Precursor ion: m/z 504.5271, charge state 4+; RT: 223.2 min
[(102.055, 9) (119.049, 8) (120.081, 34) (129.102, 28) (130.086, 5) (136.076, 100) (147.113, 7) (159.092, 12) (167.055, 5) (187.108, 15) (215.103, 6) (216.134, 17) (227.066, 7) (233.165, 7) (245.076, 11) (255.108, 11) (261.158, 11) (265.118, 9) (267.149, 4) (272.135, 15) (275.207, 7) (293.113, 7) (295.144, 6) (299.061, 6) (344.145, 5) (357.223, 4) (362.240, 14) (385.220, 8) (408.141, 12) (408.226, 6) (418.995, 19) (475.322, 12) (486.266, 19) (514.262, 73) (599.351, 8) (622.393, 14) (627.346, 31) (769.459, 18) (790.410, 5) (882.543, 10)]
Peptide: DRLEIYEDVLFFLSKK
Match probability: 99%
Not ruled out: n/a
Molecular formula: C95H147N21O27
Theoretical neutral mass: 2014.0775 Da
Error: +0.9 ppm
Share of listed intensity explained: 92%
Source protein: Pre-mRNA-processing factor 40 homolog A (PRPF40A, O75400)
Protein positions: 503-518
Neutral mass: 2014.079 Da
Order not shown by the fragments: D1-R2, E7-V9
Peak annotations: 147.11 -> y1, 275.21 -> y2, 362.24 -> y3, 475.32 -> y4, 622.39 -> y5, 769.46 -> y6, 882.54 -> y7, 272.14 -> b2, 385.22 -> b3, 514.26 -> b4, 627.35 -> b5, 790.41 -> b6, 129.10 -> y1-H2O, 130.09 -> y1-NH3, 255.11 -> b2-NH3, 357.22 -> a3, 486.27 -> a4, 599.35 -> a5, 187.11 -> DV-CO internal, 215.10 -> DV internal, 216.13 -> SK internal, 227.07 -> ED-H2O internal, 233.17 -> LF-CO internal, 245.08 -> ED internal, 261.16 -> LF internal, 265.12 -> YE-CO internal, 267.15 -> FF-CO internal, 293.11 -> YE internal, 295.14 -> FF internal, 344.15 -> EDV internal, 408.14 -> YED internal, 408.23 -> LFF internal, 102.06 -> Imm-E, 120.08 -> Imm-F, 136.08 -> Imm-Y

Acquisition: The biological source of the sample is Homo sapiens. Conditions of this sample: material: peripheral blood mononuclear cells; treatment: inflammatory stimulation; extract: nuclear proteins; method: Q Exactive LC-MS/MS. The digest was prepared with trypsin. The fragments were produced by HCD.